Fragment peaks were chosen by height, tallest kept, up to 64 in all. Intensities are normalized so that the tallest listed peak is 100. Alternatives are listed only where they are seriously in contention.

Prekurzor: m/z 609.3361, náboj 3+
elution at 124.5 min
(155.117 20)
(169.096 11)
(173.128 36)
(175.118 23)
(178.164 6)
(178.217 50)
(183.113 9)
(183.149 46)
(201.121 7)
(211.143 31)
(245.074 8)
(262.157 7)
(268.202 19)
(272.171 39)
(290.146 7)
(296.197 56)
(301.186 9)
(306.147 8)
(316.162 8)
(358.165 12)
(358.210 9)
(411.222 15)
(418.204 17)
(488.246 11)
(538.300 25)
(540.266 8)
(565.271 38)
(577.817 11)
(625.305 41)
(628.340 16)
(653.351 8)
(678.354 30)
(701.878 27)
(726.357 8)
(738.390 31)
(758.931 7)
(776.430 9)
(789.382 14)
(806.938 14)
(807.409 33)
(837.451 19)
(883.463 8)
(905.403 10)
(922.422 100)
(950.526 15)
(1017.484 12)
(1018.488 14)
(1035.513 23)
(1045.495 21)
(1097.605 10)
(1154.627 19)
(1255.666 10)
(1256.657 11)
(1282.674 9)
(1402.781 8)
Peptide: AAAPLFTGFLVLHSEPR, very high
Formula: C86H132N22O22 | Calculated mass: 1824.9887 Da | Error: -1.2 ppm | From protein: Maestro heat-like repeat-containing protein family member 1 (MROH1, Q8NDA8) | Position in protein: 1585-1601
Peak assignments: y5+ (625.305), y2+ (272.171), y6+ (738.390), y12++ (701.878), y14+++ (538.300), y1+ (175.118), y10+ (1154.627), y7+ (837.451), y11++ (628.340), y8+ (950.526), y14++ (806.938), y10++ (577.817), y4+ (488.246), y9+ (1097.605), y11+ (1255.666), internal PLF (358.210)

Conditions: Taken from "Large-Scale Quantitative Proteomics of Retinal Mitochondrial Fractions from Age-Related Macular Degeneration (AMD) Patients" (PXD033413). Source organism: Homo sapiens. Sample details: material: retinal pigment epithelium, organelle-enriched fraction; clinical group: no AMD (Minnesota Grading System stage 1). The proteins were cleaved with trypsin. Tandem mass spectra were obtained on Orbitrap Fusion Lumos.